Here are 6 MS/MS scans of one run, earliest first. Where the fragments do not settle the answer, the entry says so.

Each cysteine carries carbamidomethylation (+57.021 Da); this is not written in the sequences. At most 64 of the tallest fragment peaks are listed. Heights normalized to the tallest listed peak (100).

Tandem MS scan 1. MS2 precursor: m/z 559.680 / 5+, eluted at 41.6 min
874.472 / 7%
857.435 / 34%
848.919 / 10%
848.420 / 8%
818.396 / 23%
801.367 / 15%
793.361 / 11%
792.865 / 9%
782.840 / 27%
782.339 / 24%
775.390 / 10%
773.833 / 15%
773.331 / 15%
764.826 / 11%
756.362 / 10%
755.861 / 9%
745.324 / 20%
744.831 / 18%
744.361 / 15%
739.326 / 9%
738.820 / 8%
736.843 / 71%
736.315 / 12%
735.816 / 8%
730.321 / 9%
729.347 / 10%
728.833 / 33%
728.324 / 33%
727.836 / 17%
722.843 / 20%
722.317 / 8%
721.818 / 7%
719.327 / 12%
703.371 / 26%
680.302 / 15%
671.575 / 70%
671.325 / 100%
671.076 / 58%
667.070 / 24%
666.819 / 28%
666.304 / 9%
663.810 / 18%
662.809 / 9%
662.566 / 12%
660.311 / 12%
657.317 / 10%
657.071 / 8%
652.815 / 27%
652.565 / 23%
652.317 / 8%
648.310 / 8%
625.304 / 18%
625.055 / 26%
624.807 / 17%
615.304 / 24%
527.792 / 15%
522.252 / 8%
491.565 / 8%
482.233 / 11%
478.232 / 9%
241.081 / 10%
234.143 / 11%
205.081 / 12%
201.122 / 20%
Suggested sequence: LGQGAHHAAGQAGKELQNAHN[+0.9840]GVNQASK, probability 0.85
PTMs: deamidation on N21
Backbone bonds with an ion: 7 of 27
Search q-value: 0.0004
Source protein: Suprabasin (SBSN, Q6UWP8)
Organism: Homo sapiens
Residues the ladder does not order: L1-H6, H7-A12, G13-K14, E15-A19, G22-A26, S27-K28
Peak identities:
874.472 / 7% [unknown]
857.435 / 34% [unknown]
848.919 / 10% [y16++ iso1]
848.420 / 8% [y16++]
818.396 / 23% [y8]
801.367 / 15% [y8-NH3]
793.361 / 11% [unknown]
792.865 / 9% [unknown]
782.840 / 27% [unknown]
782.339 / 24% [unknown]
775.390 / 10% [unknown]
773.833 / 15% [unknown]
773.331 / 15% [unknown]
764.826 / 11% [unknown]
756.362 / 10% [y14++ iso1]
755.861 / 9% [y14++]
745.324 / 20% [unknown]
744.831 / 18% [unknown]
744.361 / 15% [y22+++]
739.326 / 9% [unknown]
738.820 / 8% [unknown]
736.843 / 71% [unknown]
736.315 / 12% [unknown]
735.816 / 8% [unknown]
730.321 / 9% [unknown]
729.347 / 10% [unknown]
728.833 / 33% [unknown]
728.324 / 33% [unknown]
727.836 / 17% [unknown]
722.843 / 20% [unknown]
722.317 / 8% [unknown]
721.818 / 7% [unknown]
719.327 / 12% [unknown]
703.371 / 26% [y7]
680.302 / 15% [unknown]
671.575 / 70% [unknown]
671.325 / 100% [unknown]
671.076 / 58% [unknown]
667.070 / 24% [unknown]
666.819 / 28% [unknown]
666.304 / 9% [unknown]
663.810 / 18% [unknown]
662.809 / 9% [unknown]
662.566 / 12% [unknown]
660.311 / 12% [unknown]
657.317 / 10% [unknown]
657.071 / 8% [unknown]
652.815 / 27% [unknown]
652.565 / 23% [unknown]
652.317 / 8% [unknown]
648.310 / 8% [unknown]
625.304 / 18% [unknown]
625.055 / 26% [unknown]
624.807 / 17% [unknown]
615.304 / 24% [unknown]
527.792 / 15% [unknown]
522.252 / 8% [unknown]
491.565 / 8% [unknown]
482.233 / 11% [unknown]
478.232 / 9% [y9++]
241.081 / 10% [unknown]
234.143 / 11% [y2]
205.081 / 12% [unknown]
201.122 / 20% [unknown]

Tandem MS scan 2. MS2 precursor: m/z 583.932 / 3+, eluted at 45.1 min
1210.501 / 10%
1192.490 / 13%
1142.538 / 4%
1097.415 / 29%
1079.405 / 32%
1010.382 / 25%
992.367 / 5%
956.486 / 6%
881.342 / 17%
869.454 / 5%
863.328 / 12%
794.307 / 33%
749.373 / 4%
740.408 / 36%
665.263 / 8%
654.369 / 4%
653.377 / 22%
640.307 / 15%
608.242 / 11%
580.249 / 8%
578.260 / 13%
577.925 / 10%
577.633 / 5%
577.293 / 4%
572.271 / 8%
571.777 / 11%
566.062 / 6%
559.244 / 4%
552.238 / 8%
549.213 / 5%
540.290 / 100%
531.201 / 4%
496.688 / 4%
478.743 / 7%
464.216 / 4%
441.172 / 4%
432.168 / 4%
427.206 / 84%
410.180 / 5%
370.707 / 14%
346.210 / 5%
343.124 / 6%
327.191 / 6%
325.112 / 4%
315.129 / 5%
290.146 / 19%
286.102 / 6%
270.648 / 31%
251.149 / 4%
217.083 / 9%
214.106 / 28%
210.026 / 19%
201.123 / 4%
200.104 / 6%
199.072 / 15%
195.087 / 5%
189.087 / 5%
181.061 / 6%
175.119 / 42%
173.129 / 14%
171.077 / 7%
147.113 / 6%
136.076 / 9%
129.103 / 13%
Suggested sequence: no confident match

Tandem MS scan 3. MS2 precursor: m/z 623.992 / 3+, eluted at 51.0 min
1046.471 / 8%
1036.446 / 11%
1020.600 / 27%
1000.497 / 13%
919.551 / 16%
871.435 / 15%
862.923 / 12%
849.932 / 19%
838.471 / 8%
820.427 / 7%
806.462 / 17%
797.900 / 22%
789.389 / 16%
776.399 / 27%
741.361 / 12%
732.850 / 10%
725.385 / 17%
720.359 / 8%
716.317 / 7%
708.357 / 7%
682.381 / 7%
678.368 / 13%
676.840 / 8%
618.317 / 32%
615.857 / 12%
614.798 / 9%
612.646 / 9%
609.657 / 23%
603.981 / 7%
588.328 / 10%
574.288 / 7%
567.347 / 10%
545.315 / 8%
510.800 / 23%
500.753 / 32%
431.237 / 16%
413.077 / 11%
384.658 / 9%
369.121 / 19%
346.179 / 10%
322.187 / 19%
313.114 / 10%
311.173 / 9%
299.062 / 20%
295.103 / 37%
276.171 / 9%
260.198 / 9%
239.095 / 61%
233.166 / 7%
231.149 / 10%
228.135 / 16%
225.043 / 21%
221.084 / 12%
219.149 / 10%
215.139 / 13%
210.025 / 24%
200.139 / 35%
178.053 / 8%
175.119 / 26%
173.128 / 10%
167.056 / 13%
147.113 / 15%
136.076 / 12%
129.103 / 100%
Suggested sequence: KFLEEEQQLHR[+0.9840]QQR, probability 0.80
Peak identities:
1046.471 / 8% [unknown]
1036.446 / 11% [unknown]
1020.600 / 27% [unknown]
1000.497 / 13% [unknown]
919.551 / 16% [unknown]
871.435 / 15% [y13++]
862.923 / 12% [y13-NH3++]
849.932 / 19% [unknown]
838.471 / 8% [y6]
820.427 / 7% [unknown]
806.462 / 17% [unknown]
797.900 / 22% [y12++]
789.389 / 16% [y12-NH3++]
776.399 / 27% [unknown]
741.361 / 12% [y11++]
732.850 / 10% [y11-NH3++]
725.385 / 17% [y5]
720.359 / 8% [b11++]
716.317 / 7% [unknown]
708.357 / 7% [y5-NH3]
682.381 / 7% [unknown]
678.368 / 13% [unknown]
676.840 / 8% [y10++]
618.317 / 32% [precursor-NH3+++]
615.857 / 12% [unknown]
614.798 / 9% [unknown]
612.646 / 9% [unknown]
609.657 / 23% [unknown]
603.981 / 7% [unknown]
588.328 / 10% [y4]
574.288 / 7% [unknown]
567.347 / 10% [unknown]
545.315 / 8% [unknown]
510.800 / 23% [unknown]
500.753 / 32% [unknown]
431.237 / 16% [y3]
413.077 / 11% [unknown]
384.658 / 9% [unknown]
369.121 / 19% [unknown]
346.179 / 10% [unknown]
322.187 / 19% [unknown]
313.114 / 10% [unknown]
311.173 / 9% [unknown]
299.062 / 20% [unknown]
295.103 / 37% [unknown]
276.171 / 9% [b2]
260.198 / 9% [unknown]
239.095 / 61% [unknown]
233.166 / 7% [unknown]
231.149 / 10% [unknown]
228.135 / 16% [unknown]
225.043 / 21% [unknown]
221.084 / 12% [unknown]
219.149 / 10% [unknown]
215.139 / 13% [unknown]
210.025 / 24% [unknown]
200.139 / 35% [unknown]
178.053 / 8% [unknown]
175.119 / 26% [y1]
173.128 / 10% [unknown]
167.056 / 13% [unknown]
147.113 / 15% [unknown]
136.076 / 12% [unknown]
129.103 / 100% [unknown]

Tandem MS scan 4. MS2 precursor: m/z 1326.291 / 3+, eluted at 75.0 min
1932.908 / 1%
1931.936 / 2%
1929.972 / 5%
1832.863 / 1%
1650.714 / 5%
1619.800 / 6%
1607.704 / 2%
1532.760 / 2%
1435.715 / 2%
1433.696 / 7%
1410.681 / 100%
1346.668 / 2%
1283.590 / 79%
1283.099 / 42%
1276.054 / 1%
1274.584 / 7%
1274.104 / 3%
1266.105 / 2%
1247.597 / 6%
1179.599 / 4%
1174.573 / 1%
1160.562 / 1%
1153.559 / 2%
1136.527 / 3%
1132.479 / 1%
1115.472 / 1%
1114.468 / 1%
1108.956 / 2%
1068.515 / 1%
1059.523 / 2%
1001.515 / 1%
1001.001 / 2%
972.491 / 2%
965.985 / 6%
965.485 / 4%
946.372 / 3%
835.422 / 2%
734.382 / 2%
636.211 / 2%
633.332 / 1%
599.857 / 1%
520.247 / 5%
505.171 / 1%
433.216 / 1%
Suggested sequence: unknown

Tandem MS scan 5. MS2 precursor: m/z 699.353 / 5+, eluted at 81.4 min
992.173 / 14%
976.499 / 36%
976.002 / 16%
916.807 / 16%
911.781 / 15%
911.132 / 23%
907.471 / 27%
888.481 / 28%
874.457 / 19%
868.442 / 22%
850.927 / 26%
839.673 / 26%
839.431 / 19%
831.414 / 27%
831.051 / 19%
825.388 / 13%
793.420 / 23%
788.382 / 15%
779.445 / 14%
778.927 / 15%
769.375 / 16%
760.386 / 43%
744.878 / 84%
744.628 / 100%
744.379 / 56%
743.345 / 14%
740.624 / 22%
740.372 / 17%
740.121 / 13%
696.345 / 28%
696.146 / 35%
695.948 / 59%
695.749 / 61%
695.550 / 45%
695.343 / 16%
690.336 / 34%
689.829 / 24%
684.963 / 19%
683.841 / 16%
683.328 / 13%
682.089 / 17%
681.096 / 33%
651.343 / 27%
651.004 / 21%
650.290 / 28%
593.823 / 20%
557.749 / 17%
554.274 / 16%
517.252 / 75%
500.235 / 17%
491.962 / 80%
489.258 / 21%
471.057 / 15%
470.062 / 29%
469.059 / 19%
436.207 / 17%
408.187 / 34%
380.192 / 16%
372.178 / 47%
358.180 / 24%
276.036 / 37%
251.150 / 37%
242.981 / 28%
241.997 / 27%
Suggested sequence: HLEHPEQQDGQLKHLEQQEGQLKDLEQQK with an M+2 precursor, probability 0.98
PTMs: none
Backbone bonds with an ion: 15 of 28
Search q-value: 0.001
Source protein: Involucrin (IVL, P07476)
Organism: Homo sapiens
Residues the ladder does not order: H1-L2, P5-E6, G10-Q11, L12-K13, E16-Q17, Q18-E19, G20-L22, D24-K29
Peak identities:
992.173 / 14% [y25+++]
976.499 / 36% [y16++ iso1]
976.002 / 16% [y16++]
916.807 / 16% [y23+++]
911.781 / 15% [unknown]
911.132 / 23% [b23+++]
907.471 / 27% [y15++]
888.481 / 28% [y7]
874.457 / 19% [unknown]
868.442 / 22% [unknown]
850.927 / 26% [y14++]
839.673 / 26% [unknown]
839.431 / 19% [unknown]
831.414 / 27% [unknown]
831.051 / 19% [unknown]
825.388 / 13% [unknown]
793.420 / 23% [unknown]
788.382 / 15% [unknown]
779.445 / 14% [unknown]
778.927 / 15% [unknown]
769.375 / 16% [unknown]
760.386 / 43% [y6]
744.878 / 84% [unknown]
744.628 / 100% [unknown]
744.379 / 56% [unknown]
743.345 / 14% [b6]
740.624 / 22% [unknown]
740.372 / 17% [unknown]
740.121 / 13% [unknown]
696.345 / 28% [unknown]
696.146 / 35% [precursor-NH3^5 iso3]
695.948 / 59% [precursor-NH3^5 iso2]
695.749 / 61% [precursor-NH3^5 iso1]
695.550 / 45% [precursor-NH3^5]
695.343 / 16% [precursor-H2O^5]
690.336 / 34% [unknown]
689.829 / 24% [unknown]
684.963 / 19% [unknown]
683.841 / 16% [unknown]
683.328 / 13% [b17+++]
682.089 / 17% [unknown]
681.096 / 33% [unknown]
651.343 / 27% [y16+++ iso1]
651.004 / 21% [y16+++]
650.290 / 28% [b11++]
593.823 / 20% [y10++]
557.749 / 17% [b9++]
554.274 / 16% [unknown]
517.252 / 75% [b4]
500.235 / 17% [b8++]
491.962 / 80% [unknown]
489.258 / 21% [a4]
471.057 / 15% [unknown]
470.062 / 29% [unknown]
469.059 / 19% [unknown]
436.207 / 17% [b7++]
408.187 / 34% [unknown]
380.192 / 16% [b3]
372.178 / 47% [b6++]
358.180 / 24% [unknown]
276.036 / 37% [unknown]
251.150 / 37% [b2]
242.981 / 28% [unknown]
241.997 / 27% [unknown]

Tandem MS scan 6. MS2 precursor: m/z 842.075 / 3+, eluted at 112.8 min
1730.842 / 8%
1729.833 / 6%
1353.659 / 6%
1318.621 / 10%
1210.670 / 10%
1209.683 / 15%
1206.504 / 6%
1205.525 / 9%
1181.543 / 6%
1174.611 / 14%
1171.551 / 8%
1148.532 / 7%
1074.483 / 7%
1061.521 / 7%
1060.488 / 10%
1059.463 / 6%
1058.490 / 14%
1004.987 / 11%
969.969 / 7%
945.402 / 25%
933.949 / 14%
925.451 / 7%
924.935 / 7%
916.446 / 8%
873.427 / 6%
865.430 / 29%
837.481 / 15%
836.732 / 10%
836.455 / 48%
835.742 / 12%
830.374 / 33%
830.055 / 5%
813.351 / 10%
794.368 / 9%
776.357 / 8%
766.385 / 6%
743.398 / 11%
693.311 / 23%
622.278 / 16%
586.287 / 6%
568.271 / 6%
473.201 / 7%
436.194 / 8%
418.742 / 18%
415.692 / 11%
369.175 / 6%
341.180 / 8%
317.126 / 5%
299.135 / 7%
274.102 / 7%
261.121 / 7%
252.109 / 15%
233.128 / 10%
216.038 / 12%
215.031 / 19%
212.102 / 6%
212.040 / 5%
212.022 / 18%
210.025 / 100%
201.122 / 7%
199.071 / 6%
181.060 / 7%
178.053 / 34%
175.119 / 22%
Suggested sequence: ESGLQAAHPNSIFLIDHAWTCR with an M+1 precursor, probability 0.85
PTMs: only the fixed ones
Backbone bonds with an ion: 14 of 21
Source protein: Tubulin--tyrosine ligase-like protein 12 (TTLL12, Q14166)
Organism: Homo sapiens
Residues the ladder does not order: E1-G3, L4-Q5, P9-I12, T20-C21
Peak identities:
1730.842 / 8% [y14 iso1]
1729.833 / 6% [y14]
1353.659 / 6% [unknown]
1318.621 / 10% [y10]
1210.670 / 10% [unknown]
1209.683 / 15% [unknown]
1206.504 / 6% [unknown]
1205.525 / 9% [unknown]
1181.543 / 6% [unknown]
1174.611 / 14% [unknown]
1171.551 / 8% [y9]
1148.532 / 7% [unknown]
1074.483 / 7% [b11-H2O]
1061.521 / 7% [unknown]
1060.488 / 10% [unknown]
1059.463 / 6% [unknown]
1058.490 / 14% [y8]
1004.987 / 11% [y17++]
969.969 / 7% [unknown]
945.402 / 25% [y7]
933.949 / 14% [y15++]
925.451 / 7% [y15-NH3++]
924.935 / 7% [y15-H2O++]
916.446 / 8% [unknown]
873.427 / 6% [b9-H2O]
865.430 / 29% [y14++]
837.481 / 15% [unknown]
836.732 / 10% [unknown]
836.455 / 48% [unknown]
835.742 / 12% [precursor-H2O+++]
830.374 / 33% [y6]
830.055 / 5% [unknown]
813.351 / 10% [y6-NH3]
794.368 / 9% [b8]
776.357 / 8% [b8-H2O]
766.385 / 6% [a8]
743.398 / 11% [unknown]
693.311 / 23% [y5]
622.278 / 16% [y4]
586.287 / 6% [b6]
568.271 / 6% [b6-H2O]
473.201 / 7% [y7++]
436.194 / 8% [y3]
418.742 / 18% [unknown]
415.692 / 11% [y6++]
369.175 / 6% [b4-H2O]
341.180 / 8% [unknown]
317.126 / 5% [unknown]
299.135 / 7% [int(PNS)]
274.102 / 7% [b3]
261.121 / 7% [unknown]
252.109 / 15% [unknown]
233.128 / 10% [unknown]
216.038 / 12% [unknown]
215.031 / 19% [unknown]
212.102 / 6% [int(PN)]
212.040 / 5% [unknown]
212.022 / 18% [unknown]
210.025 / 100% [unknown]
201.122 / 7% [int(SI)]
199.071 / 6% [b2-H2O]
181.060 / 7% [unknown]
178.053 / 34% [unknown]
175.119 / 22% [y1]

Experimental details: Derived from Homo sapiens. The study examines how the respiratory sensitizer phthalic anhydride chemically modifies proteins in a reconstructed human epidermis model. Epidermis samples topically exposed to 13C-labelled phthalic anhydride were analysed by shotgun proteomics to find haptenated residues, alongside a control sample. Sample conditions: material: reconstructed human epidermis. Peptides were generated by digestion with trypsin. Mass spectrometer used: Q Exactive HF.